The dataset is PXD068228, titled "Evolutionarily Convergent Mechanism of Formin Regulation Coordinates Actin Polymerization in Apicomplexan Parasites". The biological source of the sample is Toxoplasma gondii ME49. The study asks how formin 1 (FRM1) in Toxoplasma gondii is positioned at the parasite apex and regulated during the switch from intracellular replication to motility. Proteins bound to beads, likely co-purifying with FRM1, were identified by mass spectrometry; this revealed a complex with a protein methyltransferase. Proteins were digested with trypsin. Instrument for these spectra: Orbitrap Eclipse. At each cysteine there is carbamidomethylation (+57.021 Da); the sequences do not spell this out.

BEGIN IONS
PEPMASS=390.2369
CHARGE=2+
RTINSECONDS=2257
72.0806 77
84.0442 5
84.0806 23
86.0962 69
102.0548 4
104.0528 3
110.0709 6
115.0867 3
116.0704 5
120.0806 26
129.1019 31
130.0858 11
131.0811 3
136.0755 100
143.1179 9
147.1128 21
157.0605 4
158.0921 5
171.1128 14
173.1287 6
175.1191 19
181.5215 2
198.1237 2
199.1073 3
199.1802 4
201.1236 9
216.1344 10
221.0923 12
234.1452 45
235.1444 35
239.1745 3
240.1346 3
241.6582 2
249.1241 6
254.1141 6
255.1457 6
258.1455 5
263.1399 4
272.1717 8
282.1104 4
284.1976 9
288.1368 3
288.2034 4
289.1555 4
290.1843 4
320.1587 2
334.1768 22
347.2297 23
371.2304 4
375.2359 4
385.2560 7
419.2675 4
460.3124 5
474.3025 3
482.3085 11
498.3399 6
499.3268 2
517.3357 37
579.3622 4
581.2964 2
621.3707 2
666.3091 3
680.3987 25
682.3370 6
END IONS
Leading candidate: VYGLLSK (prob. 99%)
Mods: none; Calculated monoisotopic mass: 778.4589 Da; Mass error: +0.5 ppm; Bond coverage: 6 of 6; From protein: Glycerol-3-phosphate dehydrogenase (TGME49_263730, S8GML9); Protein positions: 181-187; Precursor neutral mass: 778.459 Da; Order taken from the database: none
Fragment matches: 136.0755 is imm(Y) | 72.0806 is imm(V) | 86.0962 is imm(L/I) | 234.1452 is y2 | 517.3357 is y5 | 235.1444 is a2 | 129.1019 is y1-H2O | 680.3987 is y6 | 347.2297 is y3 | 84.0806 is imm(K-NH3) | 334.1768 is int YGL | 147.1128 is y1 | 171.1128 is int GL | 221.0923 is int YG | 130.0858 is y1-NH3 | 216.1344 is y2-H2O | 201.1236 is int LS | 284.1976 is int GLL | 143.1179 is int GL-CO | 173.1287 is int LS-CO | 460.3124 is y4 | 371.2304 is int GLLS | 263.1399 is b2 | 499.3268 is y5-H2O | 320.1587 is b3